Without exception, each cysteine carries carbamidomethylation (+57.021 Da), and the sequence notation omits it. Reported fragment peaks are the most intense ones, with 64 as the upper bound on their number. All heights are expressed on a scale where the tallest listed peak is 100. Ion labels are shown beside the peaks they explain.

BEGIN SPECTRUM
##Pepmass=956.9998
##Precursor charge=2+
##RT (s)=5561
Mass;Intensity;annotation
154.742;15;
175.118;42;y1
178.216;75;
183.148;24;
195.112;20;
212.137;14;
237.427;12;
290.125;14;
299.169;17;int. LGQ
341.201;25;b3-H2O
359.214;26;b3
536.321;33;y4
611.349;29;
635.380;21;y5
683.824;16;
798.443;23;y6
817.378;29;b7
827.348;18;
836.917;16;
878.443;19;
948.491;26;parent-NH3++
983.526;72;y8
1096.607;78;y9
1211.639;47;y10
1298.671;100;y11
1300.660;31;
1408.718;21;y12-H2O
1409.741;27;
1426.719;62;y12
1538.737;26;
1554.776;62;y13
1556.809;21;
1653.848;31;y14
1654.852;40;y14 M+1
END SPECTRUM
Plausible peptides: {"KMVQQSDLGQYVTFLR": 0.99}
Chemical formula: C85H137N23O25S | Share of listed intensity explained: 67% | Backbone bonds with an ion: 11 of 15 | Observed mass: 1911.985 Da | Order not shown by the fragments: K1-M2, G9-Q10, T13-L15

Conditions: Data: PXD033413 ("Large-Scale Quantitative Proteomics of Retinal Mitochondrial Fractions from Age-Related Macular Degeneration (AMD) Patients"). The sample under study is from Homo sapiens. Recorded for this sample: material: retinal pigment epithelium, organelle-enriched fraction; clinical group: no AMD (Minnesota Grading System stage 1). Protein digestion was performed with trypsin. MS used: Orbitrap Fusion Lumos.